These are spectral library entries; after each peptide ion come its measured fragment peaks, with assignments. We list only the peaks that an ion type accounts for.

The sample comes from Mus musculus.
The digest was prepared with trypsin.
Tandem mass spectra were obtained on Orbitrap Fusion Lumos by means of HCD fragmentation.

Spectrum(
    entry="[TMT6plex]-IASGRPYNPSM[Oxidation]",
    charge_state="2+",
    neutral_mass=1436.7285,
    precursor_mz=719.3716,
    x=[230.170, 286.140, 315.259, 343.254, 350.138, 357.727, 397.740, 414.292, 501.324, 544.807, 558.345, 636.849, 687.372, 697.420, 710.366, 957.537, 960.454, 1031.490, 1060.611, 1071.578, 1088.604, 1095.488],
    rel=[65, 7, 17, 14, 5, 5, 5, 6, 4, 11, 4, 5, 100, 27, 5, 9, 5, 28, 4, 15, 6, 3],
    ann=["whole tag", "y3-CH4SO+", "a1+", "b1+", "y3+", "b5++", "b6-NH3++", "b2+", "b3+", "b8++", "b4+", "b10++", "precursor-CH4SO++", "b5-NH3+", "precursor-H2O++", "b7-NH3+", "y9-CH4SO+", "y10-CH4SO+", "a8+", "b8-NH3+", "b8+", "y10+"]
)
Assignment confidence: 0.95
Other candidates: [TMT6plex]-IASGRPYNP[Oxidation]SM (0.05)

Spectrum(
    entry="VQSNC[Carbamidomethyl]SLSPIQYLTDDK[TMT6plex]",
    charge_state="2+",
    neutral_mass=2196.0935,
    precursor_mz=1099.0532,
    x=[133.043, 183.149, 201.123, 202.082, 211.108, 211.144, 216.098, 228.134, 230.170, 275.081, 315.167, 330.141, 339.203, 343.144, 344.102, 361.154, 362.113, 376.276, 426.235, 491.303, 502.266, 606.330, 707.378, 820.461, 983.524, 1093.571, 1094.556, 1111.583, 1224.667, 1303.708, 1304.693, 1321.720, 1390.741, 1408.752, 1521.834, 1608.867],
    rel=[6, 7, 4, 7, 7, 6, 5, 19, 55, 13, 4, 6, 18, 6, 6, 5, 12, 100, 6, 56, 8, 25, 52, 48, 50, 9, 16, 31, 9, 6, 5, 91, 4, 39, 10, 7],
    ann=["imm C(cam)", "internal PI-CO", "internal SL", "internal SN", "b2-NH3+", "internal PI", "internal QS", "b2+", "whole tag", "internal NC[Carbamidomethyl]", "b3+", "internal QSN", "internal PIQ", "internal C[Carbamidomethyl]SL-H2O", "internal SNC[Carbamidomethyl]-H2O", "internal C[Carbamidomethyl]SL", "internal SNC[Carbamidomethyl]", "y1+", "internal SPIQ", "y2+", "internal PIQY", "y3+", "y4+", "y5+", "y6+", "y7-H2O+", "y7-NH3+", "y7+", "y8+", "y9-H2O+", "y9-NH3+", "y9+", "y10-H2O+", "y10+", "y11+", "y12+"]
)
Assignment confidence: 0.99